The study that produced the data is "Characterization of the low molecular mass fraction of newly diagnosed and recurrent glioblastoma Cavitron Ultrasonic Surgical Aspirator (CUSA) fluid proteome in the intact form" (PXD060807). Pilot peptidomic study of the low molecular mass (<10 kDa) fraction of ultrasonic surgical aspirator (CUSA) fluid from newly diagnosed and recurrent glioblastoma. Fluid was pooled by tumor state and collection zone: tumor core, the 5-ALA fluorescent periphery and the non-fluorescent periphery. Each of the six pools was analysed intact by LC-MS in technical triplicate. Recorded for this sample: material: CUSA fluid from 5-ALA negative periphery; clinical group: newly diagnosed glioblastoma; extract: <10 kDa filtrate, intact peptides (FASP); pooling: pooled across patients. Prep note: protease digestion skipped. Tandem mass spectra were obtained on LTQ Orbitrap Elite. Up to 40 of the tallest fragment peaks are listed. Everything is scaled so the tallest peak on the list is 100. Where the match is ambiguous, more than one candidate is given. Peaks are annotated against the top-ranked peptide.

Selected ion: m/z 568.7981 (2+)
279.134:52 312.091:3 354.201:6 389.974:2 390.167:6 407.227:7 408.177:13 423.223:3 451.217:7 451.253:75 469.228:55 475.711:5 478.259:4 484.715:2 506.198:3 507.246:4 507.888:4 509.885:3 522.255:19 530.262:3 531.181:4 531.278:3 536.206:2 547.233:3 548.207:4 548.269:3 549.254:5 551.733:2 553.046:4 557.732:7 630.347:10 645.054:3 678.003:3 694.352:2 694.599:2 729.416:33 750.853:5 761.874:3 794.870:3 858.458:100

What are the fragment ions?
279.134 → y2 +PY
408.177 → y3 +E
507.246 → y4 +V
531.278 → b5
630.347 → b6 +V
729.416 → b7 +V
858.458 → b8 +E
478.259 → b9²⁺ +P
390.167 → y3-H2O

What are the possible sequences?
* KVSDTVVEPY: 99%

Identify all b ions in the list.
b5, b6, b7, b8 and b9.

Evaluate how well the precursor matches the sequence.
From the calculated m/z, 568.7953, an error of +4.9 ppm follows.